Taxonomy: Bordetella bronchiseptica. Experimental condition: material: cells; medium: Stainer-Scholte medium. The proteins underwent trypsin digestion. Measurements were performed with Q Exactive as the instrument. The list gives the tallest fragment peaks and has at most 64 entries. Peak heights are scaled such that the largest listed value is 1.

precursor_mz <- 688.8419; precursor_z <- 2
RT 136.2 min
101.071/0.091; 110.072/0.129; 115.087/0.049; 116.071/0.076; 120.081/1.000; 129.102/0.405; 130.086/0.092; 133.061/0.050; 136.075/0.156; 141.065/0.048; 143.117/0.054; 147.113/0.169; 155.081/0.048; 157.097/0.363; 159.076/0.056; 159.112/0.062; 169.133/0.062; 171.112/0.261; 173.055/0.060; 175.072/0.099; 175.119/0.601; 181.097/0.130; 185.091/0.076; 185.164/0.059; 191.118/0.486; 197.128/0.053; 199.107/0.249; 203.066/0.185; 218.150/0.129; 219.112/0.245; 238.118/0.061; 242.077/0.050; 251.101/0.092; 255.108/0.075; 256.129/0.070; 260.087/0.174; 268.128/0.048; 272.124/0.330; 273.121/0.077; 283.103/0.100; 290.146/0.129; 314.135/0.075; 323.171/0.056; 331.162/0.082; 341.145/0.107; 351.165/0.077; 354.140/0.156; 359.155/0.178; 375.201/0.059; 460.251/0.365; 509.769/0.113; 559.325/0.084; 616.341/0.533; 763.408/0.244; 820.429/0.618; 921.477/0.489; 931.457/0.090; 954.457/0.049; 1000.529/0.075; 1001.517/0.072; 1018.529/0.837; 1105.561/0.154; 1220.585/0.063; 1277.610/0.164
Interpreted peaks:
y1 +R 175.119
y2 +D 290.146
y4 +GI 460.251
y6 +GV 616.341
y7 +F 763.408
y8 +G 820.429
y9 +T 921.477
y10 +P 1018.529
y10^2 509.769
y11 +S 1105.561
y12 +D 1220.585
y13 +G 1277.610
b2 +VG 157.097
b3 +D 272.124
b4 +S 359.155
y2-NH3 273.121
b4-H2O 341.145
a2 129.102
a4 331.162
int TG-H2O 141.065
int GI-CO 143.117
int TG 159.076
int GI 171.112
int GD 173.055
int DS-CO 175.072
int PT-H2O 181.097
int SP 185.091
int PT 199.107
int DS 203.066
int PTG-H2O 238.118
int GDS-H2O 242.077
int PTG 256.129
int GDS 260.087
imm. F 120.081
Suggested sequence: VGDSPTGFGVGIDR
Confidence: 99%
Mods: none
Mass error: -2.9 ppm
Protein's organism: Bordetella bronchiseptica
Order not shown by the fragments: G9-V10, G11-I12